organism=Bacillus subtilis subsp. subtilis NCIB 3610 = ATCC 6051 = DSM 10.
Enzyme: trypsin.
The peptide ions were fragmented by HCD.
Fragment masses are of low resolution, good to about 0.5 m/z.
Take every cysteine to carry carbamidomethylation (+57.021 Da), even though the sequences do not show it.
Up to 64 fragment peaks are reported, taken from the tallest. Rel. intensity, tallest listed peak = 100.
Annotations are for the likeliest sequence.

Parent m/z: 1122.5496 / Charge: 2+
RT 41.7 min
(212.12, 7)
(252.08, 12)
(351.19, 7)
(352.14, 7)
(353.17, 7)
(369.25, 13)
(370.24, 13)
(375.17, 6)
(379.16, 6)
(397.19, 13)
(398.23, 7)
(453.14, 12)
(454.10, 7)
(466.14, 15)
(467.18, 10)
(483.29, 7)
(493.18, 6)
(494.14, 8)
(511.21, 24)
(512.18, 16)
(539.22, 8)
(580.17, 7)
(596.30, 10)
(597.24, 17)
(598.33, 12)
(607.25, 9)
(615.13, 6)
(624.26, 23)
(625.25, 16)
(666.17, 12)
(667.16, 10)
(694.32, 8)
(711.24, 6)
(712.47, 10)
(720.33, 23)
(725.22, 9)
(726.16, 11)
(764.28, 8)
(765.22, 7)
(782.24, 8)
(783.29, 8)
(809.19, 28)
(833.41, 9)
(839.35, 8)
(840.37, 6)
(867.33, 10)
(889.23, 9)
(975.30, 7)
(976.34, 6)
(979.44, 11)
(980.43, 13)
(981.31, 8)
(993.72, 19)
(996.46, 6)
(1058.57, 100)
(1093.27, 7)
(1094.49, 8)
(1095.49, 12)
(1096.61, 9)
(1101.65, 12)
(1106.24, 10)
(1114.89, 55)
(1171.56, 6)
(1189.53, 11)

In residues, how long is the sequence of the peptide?
Residues: 21.

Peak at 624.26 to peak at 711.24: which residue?
Taking the difference yields 86.98, in agreement with serine (S), residue mass 87.03.

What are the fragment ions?
b5 = 511.21, b6 = 624.26, b4 = 397.19, y5 = 666.17, y3 = 453.14, y8 = 979.44, a6 = 596.30, y16^2 = 867.33, b6-NH3 = 607.25, b5-NH3 = 494.14, b7-NH3 or y12-H2O^2 = 694.32, y9 = 1094.49, b8 = 782.24, b8-H2O = 764.28, b9 = 839.35, a5 = 483.29, b7 = 711.24, b4-H2O = 379.16, b5-H2O = 493.18

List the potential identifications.
#1 GTTHNLSAGPVDDLSINVYDR (near certain, 99%)

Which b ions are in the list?
b4, b5, b6, b7, b8 and b9.